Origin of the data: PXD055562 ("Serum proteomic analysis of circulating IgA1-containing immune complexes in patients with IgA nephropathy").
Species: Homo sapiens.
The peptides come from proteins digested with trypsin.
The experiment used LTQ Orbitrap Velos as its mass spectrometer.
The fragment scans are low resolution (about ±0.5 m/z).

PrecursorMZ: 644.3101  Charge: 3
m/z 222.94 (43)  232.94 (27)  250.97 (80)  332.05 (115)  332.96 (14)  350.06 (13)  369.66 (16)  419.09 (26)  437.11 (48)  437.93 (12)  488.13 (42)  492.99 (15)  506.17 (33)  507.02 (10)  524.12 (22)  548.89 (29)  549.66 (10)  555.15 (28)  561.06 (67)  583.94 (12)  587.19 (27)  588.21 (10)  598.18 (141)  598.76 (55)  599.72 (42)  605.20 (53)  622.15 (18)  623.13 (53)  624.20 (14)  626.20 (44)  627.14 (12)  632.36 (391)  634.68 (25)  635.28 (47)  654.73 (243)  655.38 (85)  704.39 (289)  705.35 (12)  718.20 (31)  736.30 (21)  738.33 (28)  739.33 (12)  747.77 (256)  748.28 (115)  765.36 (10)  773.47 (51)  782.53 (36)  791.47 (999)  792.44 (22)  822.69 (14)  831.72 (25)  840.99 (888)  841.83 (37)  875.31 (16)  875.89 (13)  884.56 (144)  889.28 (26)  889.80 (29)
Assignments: {"222.94": "a2", "232.94": "b2-H2O", "250.97": "b2", "332.05": "b3-H2O", "419.09": "b4-H2O", "506.17": "b5-H2O", "507.02": "b5-H2O iso1", "524.12": "b5", "598.18": "y11++", "605.20": "b6-H2O", "654.73": "y12++", "704.39": "y13++", "718.20": "b7-H2O", "736.30": "b7", "738.33": "y6", "739.33": "y6 iso1", "747.77": "y14++", "791.47": "y15++", "840.99": "y16++", "884.56": "y17++"}
Peptide candidates:
  YSVSSVLPGCAEPWNHGK (confidence 99%)
PTMs: none
Intensity explained: 69%
Cleavages seen: 8 of 17
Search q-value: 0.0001
Source protein: Immunoglobulin heavy constant alpha 1 (IGHA1, P01876)
Termini: one end was not made by the enzyme
Order not fixed by the main ion series: P8-E12, P13-K18